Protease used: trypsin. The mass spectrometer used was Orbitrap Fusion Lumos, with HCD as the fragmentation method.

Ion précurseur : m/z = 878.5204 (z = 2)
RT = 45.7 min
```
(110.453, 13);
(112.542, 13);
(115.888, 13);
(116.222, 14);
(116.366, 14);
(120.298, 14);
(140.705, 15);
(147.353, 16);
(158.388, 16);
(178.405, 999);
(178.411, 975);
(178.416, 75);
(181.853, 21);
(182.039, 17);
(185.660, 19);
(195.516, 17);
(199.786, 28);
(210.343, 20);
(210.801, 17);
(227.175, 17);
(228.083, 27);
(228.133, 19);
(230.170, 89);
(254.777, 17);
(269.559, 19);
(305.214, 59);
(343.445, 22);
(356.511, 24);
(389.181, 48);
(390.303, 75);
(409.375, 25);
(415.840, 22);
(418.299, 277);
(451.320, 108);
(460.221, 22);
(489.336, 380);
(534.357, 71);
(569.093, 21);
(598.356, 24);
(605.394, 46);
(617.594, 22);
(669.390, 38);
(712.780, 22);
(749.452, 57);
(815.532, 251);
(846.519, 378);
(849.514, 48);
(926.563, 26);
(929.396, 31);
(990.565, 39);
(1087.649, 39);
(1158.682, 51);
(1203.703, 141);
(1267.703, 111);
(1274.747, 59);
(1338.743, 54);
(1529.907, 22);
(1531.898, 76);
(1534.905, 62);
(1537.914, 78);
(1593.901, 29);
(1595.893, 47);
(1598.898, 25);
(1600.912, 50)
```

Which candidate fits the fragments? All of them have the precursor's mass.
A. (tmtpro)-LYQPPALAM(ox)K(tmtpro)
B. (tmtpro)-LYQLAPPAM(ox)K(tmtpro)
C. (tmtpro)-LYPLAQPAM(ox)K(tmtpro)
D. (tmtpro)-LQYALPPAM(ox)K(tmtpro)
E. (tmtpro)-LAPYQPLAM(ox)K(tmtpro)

Best fit: E
Compare the matched b and y ions: 7 for A, 7 for B, 7 for C, 7 for D and 10 for E.

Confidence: very high
Interpreted peaks: y1 at 451.32 | y2 at 598.36 | y3 at 669.39 | y8 at 1267.70 | y9 at 1338.74 | b1 at 418.30 | b2 at 489.34 | b4 at 749.45 | b7 at 1087.65 | b8 at 1158.68 | y2-CH4SO at 534.36 | y3-CH4SO at 605.39 | y5-CH4SO at 815.53 | y6-NH3 at 990.57 | y8-CH4SO at 1203.70 | y9-CH4SO at 1274.75 | a1 at 390.30 | parent-CH4SO++ at 846.52 | PYQ internal at 389.18 | APYQ internal at 460.22 | cleaved tag at 305.21